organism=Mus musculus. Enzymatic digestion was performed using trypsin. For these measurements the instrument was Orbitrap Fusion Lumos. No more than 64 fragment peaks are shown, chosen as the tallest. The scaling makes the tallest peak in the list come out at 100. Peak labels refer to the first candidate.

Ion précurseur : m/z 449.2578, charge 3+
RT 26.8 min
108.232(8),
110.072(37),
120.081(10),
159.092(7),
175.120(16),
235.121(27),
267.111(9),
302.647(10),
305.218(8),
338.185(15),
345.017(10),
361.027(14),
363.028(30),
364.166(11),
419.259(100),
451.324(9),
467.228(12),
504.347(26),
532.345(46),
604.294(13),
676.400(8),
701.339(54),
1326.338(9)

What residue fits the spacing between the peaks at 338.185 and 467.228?
The interval measures 129.043 and matches glutamate (E), residue mass 129.043.

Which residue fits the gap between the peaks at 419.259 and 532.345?
Measured gap 113.086 versus residue mass 113.084: a match to leucine or isoleucine (L/I).

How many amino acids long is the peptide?
Residue count: 8.

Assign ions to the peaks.
110.072: H immonium, 175.120: y1, 235.121: internal-PH, 267.111: internal-HE, 302.647: y4(2+), 305.218: intact tag, 338.185: y2, 364.166: internal-PHE, 419.259: b1, 467.228: y3, 504.347: a2, 532.345: b2, 604.294: y4, 701.339: y5

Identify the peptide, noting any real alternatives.
[TMTpro]-NIIPHEYR
Confidence: 0.99

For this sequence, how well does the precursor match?
The m/z calculates to 449.2564, so the error is +3.0 ppm.